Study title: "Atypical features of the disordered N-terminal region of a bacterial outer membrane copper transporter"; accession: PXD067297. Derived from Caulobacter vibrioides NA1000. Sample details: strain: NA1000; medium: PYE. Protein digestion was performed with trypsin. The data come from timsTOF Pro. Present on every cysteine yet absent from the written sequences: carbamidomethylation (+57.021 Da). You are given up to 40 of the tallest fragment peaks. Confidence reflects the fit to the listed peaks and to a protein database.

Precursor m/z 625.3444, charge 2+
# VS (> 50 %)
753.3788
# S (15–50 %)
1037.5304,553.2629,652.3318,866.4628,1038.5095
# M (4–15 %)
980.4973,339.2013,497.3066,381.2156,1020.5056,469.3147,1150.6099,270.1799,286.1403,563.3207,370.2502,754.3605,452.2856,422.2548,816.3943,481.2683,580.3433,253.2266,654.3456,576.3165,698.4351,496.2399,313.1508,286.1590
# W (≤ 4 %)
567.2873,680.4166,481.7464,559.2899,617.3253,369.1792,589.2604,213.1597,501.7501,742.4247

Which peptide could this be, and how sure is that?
{"VLGNITVGDYAK": 0.99}

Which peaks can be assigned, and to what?
y3 381.22, y4 496.24, y5 553.26, y6 652.33, y7 753.38, y8 866.46, y9 980.50, y10 1037.53, y11 1150.61, b2 213.16, b3 270.18, b5 497.31, y9-H2O++ 481.75, y10-NH3 1020.51, y11-NH3++ 567.29, b6-H2O 580.34, a5 469.31

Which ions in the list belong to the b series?
b2, b3 and b5.